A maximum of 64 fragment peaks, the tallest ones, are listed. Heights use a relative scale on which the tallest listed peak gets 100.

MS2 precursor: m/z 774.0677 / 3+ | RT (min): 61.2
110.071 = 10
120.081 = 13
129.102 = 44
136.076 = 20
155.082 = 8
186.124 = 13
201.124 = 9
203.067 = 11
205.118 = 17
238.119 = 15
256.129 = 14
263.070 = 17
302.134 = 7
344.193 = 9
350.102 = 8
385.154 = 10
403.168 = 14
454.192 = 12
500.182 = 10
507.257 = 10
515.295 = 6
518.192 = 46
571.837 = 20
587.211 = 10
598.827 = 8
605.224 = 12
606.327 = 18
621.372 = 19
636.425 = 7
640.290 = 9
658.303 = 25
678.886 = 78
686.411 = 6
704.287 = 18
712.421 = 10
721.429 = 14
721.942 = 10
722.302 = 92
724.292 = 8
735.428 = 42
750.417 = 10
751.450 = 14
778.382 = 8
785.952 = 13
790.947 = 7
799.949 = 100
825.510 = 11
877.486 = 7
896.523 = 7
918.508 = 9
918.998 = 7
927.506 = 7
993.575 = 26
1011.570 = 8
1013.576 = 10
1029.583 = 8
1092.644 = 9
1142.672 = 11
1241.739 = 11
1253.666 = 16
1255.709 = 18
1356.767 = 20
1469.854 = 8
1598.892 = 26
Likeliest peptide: TGGKYVPRAVLVDLEPGTM(ox)DSV 0.99
Molecular formula: C101H166N26O34S | Calculated mass: 2319.1780 Da | Precursor error: +1.4 ppm | Share of listed intensity explained: 69% | Bond coverage: 11 of 21 | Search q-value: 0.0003 | Organism: Homo sapiens | Measured neutral mass: 2319.181 Da
Fragment assignments:
110.071 = 10 "?"
120.081 = 13 "?"
129.102 = 44 "?"
136.076 = 20 "imm. Y"
155.082 = 8 "int PG"
186.124 = 13 "int GK"
201.124 = 9 "?"
203.067 = 11 "int DS"
205.118 = 17 "y2"
238.119 = 15 "int PGT-H2O"
256.129 = 14 "int PGT"
263.070 = 17 "int M(ox)D"
302.134 = 7 "y3-H2O"
344.193 = 9 "b4"
350.102 = 8 "int M(ox)DS"
385.154 = 10 "?"
403.168 = 14 "int PGTM(ox)"
454.192 = 12 "?"
500.182 = 10 "?"
507.257 = 10 "b5"
515.295 = 6 "b10++"
518.192 = 46 "int PGTM(ox)D"
571.837 = 20 "b11++"
587.211 = 10 "?"
598.827 = 8 "?"
605.224 = 12 "int PGTM(ox)DS"
606.327 = 18 "b6"
621.372 = 19 "b12++"
636.425 = 7 "?"
640.290 = 9 "?"
658.303 = 25 "y7-CH4SO"
678.886 = 78 "b13++"
686.411 = 6 "?"
704.287 = 18 "y7-H2O"
712.421 = 10 "?"
721.429 = 14 "?"
721.942 = 10 "?"
722.302 = 92 "y7"
724.292 = 8 "?"
735.428 = 42 "b14++"
750.417 = 10 "?"
751.450 = 14 "?"
778.382 = 8 "?"
785.952 = 13 "?"
790.947 = 7 "b15-H2O++"
799.949 = 100 "b15++"
825.510 = 11 "?"
877.486 = 7 "?"
896.523 = 7 "?"
918.508 = 9 "b18-H2O++"
918.998 = 7 "b18-NH3++"
927.506 = 7 "b18++"
993.575 = 26 "?"
1011.570 = 8 "b10-H2O"
1013.576 = 10 "?"
1029.583 = 8 "b10"
1092.644 = 9 "?"
1142.672 = 11 "b11"
1241.739 = 11 "b12"
1253.666 = 16 "?"
1255.709 = 18 "?"
1356.767 = 20 "b13"
1469.854 = 8 "b14"
1598.892 = 26 "b15"

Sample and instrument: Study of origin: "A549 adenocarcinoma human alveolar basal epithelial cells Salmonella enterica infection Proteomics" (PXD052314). Species listed for the study: Escherichia coli and Homo sapiens. The study asks whether proteasome-derived peptides act as antimicrobial defense peptides and how proteasome composition changes during bacterial infection. A549 lung epithelial cells were infected with Salmonella enterica for 1 or 4 hours in triplicate and analysed by whole-cell shotgun proteomics, peptidomics of proteasome-derived peptides (MAPP) and proteasome pull-down proteomics. Experimental condition: strain: A549; material: cells. The peptides were measured without protease digestion. Instrument = Orbitrap Exploris 480; fragmentation = HCD.